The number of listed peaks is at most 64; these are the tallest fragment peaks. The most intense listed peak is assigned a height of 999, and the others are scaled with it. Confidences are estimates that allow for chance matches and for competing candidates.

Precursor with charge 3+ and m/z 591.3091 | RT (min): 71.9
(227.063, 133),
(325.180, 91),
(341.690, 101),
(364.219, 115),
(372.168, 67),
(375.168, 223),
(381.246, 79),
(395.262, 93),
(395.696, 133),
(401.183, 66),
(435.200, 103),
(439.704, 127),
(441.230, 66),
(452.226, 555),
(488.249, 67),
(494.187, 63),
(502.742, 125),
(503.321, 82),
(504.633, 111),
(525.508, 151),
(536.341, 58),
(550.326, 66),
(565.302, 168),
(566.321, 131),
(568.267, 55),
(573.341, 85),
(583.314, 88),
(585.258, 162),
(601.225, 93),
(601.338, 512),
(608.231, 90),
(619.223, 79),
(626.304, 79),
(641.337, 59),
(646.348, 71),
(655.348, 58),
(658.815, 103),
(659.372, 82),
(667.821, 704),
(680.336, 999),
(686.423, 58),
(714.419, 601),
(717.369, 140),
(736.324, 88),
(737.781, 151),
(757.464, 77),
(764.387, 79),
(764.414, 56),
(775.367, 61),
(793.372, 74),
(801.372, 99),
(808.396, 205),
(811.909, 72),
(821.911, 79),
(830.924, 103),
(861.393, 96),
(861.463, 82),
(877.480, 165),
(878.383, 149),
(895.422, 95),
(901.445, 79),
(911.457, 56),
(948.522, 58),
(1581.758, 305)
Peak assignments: 452.226 y_3 +YNR | 565.302 y_4 +I | 680.336 y_5 +D | 808.396 y_6 +Q | 895.422 y_7 +S | 488.249 b_4 | 601.338 b_5 +L | 714.419 b_6 +L | 877.480 b_7 +Y | 435.200 y_3-NH3 | 395.696 y_6-H2O^2+ | 439.704 y_7-NH3^2+ | 583.314 b_5-H2O | 573.341 a_5 | 686.423 a_6 | 375.168 PNY internal | 494.187 YSQD internal
Suggested sequence: IPNYLLYSQDIYNR (secure, 99%)
Elemental formula: C82H122N20O24; Calculated monoisotopic mass: 1770.8941 Da; Share of listed intensity explained: 46%; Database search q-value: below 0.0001; Neutral mass: 1770.905 Da; Order not fixed by the main ion series: I1-Y4, Y12-R14

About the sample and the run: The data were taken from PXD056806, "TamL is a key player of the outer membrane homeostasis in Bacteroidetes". Organism(s): Flavobacterium johnsoniae. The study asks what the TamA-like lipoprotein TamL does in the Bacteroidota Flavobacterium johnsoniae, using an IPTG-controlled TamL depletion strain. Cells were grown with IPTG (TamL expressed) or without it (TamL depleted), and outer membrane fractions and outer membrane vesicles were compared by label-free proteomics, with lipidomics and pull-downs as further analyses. Experimental condition: medium: CYE medium. The protease used was trypsin. Spectra from timsTOF Pro.